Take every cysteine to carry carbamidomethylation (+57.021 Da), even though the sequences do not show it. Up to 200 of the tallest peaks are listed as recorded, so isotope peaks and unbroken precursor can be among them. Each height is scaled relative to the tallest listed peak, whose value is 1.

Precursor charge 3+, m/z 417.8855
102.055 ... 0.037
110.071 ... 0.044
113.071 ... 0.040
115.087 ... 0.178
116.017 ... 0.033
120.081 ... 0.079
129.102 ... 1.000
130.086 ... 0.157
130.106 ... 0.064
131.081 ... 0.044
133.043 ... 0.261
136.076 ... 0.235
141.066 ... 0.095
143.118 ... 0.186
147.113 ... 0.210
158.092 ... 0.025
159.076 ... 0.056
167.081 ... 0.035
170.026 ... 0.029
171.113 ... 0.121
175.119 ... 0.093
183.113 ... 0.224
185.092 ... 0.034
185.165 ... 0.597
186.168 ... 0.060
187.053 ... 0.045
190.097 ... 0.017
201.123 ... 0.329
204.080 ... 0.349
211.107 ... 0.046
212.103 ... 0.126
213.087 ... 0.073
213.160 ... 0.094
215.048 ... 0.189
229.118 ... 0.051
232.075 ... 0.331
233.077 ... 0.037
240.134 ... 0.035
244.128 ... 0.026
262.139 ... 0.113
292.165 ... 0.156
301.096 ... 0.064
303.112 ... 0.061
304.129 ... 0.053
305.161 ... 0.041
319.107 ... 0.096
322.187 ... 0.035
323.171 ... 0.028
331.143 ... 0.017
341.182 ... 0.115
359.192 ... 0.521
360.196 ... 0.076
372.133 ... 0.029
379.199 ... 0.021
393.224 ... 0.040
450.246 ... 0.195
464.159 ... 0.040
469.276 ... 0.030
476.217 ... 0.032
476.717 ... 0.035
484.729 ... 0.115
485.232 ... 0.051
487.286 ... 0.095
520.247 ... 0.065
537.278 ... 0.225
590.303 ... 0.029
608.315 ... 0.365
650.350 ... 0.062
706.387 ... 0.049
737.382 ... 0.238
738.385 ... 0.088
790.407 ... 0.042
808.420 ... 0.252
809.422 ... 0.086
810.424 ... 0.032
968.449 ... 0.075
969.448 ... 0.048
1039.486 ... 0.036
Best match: IVACASYKPDK
P(correct): 0.99
Modifications: only the fixed ones; Molecular formula: C55H90N14O17S; Precursor mass error: +1.4 ppm; Matched intensity: 55%; Protein's organism: Equus caballus
Fragment annotation: {"147.113": "y1", "262.139": "y2", "359.192": "y3", "487.286": "y4", "650.350": "y5", "737.382": "y6", "808.420": "y7", "968.449": "y8", "484.729": "y8 2+", "1039.486": "y9", "520.247": "y9 2+", "213.160": "b2", "129.102": "y1-H2O", "130.086": "y1-NH3", "244.128": "y2-H2O", "341.182": "y3-H2O", "469.276": "y4-H2O", "790.407": "y7-H2O", "476.217": "y8-NH3 2+", "185.165": "a2", "301.096": "internal CAS-H2O", "303.112": "internal ACA", "319.107": "internal CAS", "331.143": "internal VAC", "379.199": "internal SYK", "133.043": "Imm-C(cam)", "136.076": "Imm-Y", "130.106": "y1-H2O M+1", "186.168": "a2 M+1", "360.196": "y3 M+1", "476.717": "y8-NH3 2+ M+1", "485.232": "y8 2+ M+1", "738.385": "y6 M+1", "809.422": "y7 M+1", "810.424": "y7 M+2", "969.448": "y8 M+1"}

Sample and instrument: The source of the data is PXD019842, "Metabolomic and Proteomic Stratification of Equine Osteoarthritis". Species sampled: Equus caballus. The sample: material: synovial fluid; extract: ProteoMiner depleted. Peptides were produced with trypsin as the protease. The experiment used Q Exactive as its mass spectrometer.